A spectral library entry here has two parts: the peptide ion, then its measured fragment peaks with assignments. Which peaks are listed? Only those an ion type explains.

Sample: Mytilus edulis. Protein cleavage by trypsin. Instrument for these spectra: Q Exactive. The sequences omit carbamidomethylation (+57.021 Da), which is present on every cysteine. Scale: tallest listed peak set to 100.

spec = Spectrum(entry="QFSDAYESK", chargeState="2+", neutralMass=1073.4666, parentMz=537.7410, peak_list={84.045: (54, "immonium E-H2O"), 84.081: (92, "immonium K-NH3"), 88.039: (4, "immonium D"), 101.071: (27, "a1"), 101.108: (9, "immonium K"), 102.055: (25, "immonium E"), 120.081: (85, "immonium F"), 129.102: (98, "y1-H2O"), 130.086: (30, "y1-NH3"), 136.076: (77, "immonium Y"), 147.113: (49, "y1"), 175.071: (11, "int(SD-CO)"), 203.066: (21, "int(SD)"), 207.112: (15, "int(FS-CO)"), 216.133: (25, "y2-H2O"), 217.118: (4, "y2-NH3"), 234.144: (100, "y2"), 235.107: (15, "int(FS)"), 248.139: (35, "a2"), 258.124: (17, "b2-H2O"), 259.105: (22, "b2-NH3"), 265.119: (5, "int(YE-CO)"), 274.103: (28, "int(SDA)"), 293.113: (13, "int(YE)"), 345.178: (43, "y3-H2O"), 346.138: (11, "b3-NH3"), 350.135: (9, "int(FSD)"), 363.188: (32, "y3"), 364.151: (3, "int(AYE)"), 460.181: (27, "b4-H2O"), 461.166: (18, "b4-NH3"), 526.248: (39, "y4"), 528.734: (36, "p-H2O 2+"), 531.217: (39, "b5-H2O"), 597.284: (40, "y5"), 694.284: (23, "b6-H2O"), 712.309: (28, "y6"), 781.335: (10, "y7-H2O"), 799.344: (54, "y7"), 823.322: (17, "b7-H2O"), 946.407: (5, "y8")})
Conf.: 0.99